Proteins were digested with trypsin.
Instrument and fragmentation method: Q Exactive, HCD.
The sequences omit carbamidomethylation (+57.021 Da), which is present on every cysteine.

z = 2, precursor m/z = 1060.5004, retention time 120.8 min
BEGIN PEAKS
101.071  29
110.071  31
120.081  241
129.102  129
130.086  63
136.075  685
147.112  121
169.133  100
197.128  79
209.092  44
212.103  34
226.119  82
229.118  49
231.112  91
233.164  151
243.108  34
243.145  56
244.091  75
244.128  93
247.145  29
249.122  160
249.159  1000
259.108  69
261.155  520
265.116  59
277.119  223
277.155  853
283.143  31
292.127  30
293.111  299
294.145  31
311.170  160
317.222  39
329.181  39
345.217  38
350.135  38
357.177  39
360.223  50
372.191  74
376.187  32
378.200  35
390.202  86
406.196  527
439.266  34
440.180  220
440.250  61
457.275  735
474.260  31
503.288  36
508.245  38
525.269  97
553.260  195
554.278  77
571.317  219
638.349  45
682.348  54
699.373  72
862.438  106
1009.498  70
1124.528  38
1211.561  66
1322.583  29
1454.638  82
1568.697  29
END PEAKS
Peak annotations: y1 +K at 147.112, y2 +N at 261.155, y3 +V at 360.223, y4 +P at 457.275, y5 +N at 571.317, y6 +Q at 699.373, y7 +Y at 862.438, y8 +F at 1009.498, y9 +D at 1124.528, y10 +S at 1211.561, y12 +DQ at 1454.638, b2 +LY at 277.155, b3 +E at 406.196, b4 +F at 553.260, y1-H2O at 129.102, y1-NH3 at 130.086, y2-H2O at 243.145, y2-NH3 at 244.128, y4-H2O at 439.266, y4-NH3 at 440.250, y6-NH3 at 682.348, y11-NH3 at 1322.583, a2 at 249.159, a3 at 378.200, a4 at 525.269, int. PV-CO at 169.133, int. PV at 197.128, int. NP at 212.103, int. ID at 229.118, int. QN at 243.108, int. DQ at 244.091, int. EF-CO at 249.122, int. EF-H2O at 259.108, int. YE-CO at 265.116, int. EF at 277.119, int. YQ at 292.127, int. YE at 293.111, int. NPV at 311.170, int. SDF at 350.135, int. IDQ at 357.177, int. EFI-H2O at 372.191, int. FID at 376.187, int. EFI at 390.202, int. YEF at 440.180, Q immonium at 101.071, F immonium at 120.081, Y immonium at 136.075
Sequence: LYEFIDQSDFYQNPVNK - 99%
Modified residues: none
Chemical formula: C98H138N22O31
Intensity explained: 90%
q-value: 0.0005